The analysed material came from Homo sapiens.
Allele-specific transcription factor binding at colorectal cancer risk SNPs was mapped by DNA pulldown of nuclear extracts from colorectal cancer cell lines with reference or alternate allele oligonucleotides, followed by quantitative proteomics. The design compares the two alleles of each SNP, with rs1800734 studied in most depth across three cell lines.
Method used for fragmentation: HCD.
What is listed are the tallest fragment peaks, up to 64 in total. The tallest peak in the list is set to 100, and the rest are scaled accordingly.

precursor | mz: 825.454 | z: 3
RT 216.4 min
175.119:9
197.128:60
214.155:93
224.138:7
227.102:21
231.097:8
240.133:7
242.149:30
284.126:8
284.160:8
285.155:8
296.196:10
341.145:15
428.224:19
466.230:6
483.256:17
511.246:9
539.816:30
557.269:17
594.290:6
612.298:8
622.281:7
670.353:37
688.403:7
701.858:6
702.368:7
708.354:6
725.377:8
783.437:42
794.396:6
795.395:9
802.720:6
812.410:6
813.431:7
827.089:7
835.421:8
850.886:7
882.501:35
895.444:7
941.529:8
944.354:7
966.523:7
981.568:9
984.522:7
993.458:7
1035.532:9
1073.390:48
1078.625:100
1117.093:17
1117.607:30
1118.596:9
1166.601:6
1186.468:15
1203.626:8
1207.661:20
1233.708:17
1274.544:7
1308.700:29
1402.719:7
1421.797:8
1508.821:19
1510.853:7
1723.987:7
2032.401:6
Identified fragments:
y4	428.224
y5 +E	557.269
y6 +L	670.353
y7 +I	783.437
y8 +V	882.501
y9 +V	981.568
y10 +P	1078.625
y10 2+	539.816
y11 +E	1207.661
y12 +T	1308.700
y13 +L	1421.797
y14 +S	1508.821
y21 2+	1117.093
b2 +QI	242.149
b9	966.523
b2-H2O	224.138
b6-NH3	622.281
b8-H2O	835.421
b10-H2O	1035.532
a2	214.155
internal PV	197.128
internal PE	227.102
internal TE	231.097
internal NGL	285.155
internal PVV	296.196
internal PEN	341.145
internal PENGL	511.246
internal PENGLT	612.298
Possible sequences:
- QIPENGLTLSLTEPVVILEGHSK	99%
Calculated monoisotopic mass: 2473.3428 Da
Explained intensity: 66%
Cleavages seen: 12 of 22
From protein: Coronin-1C (CORO1C, Q9ULV4)
Residues: 109-131
Species: Homo sapiens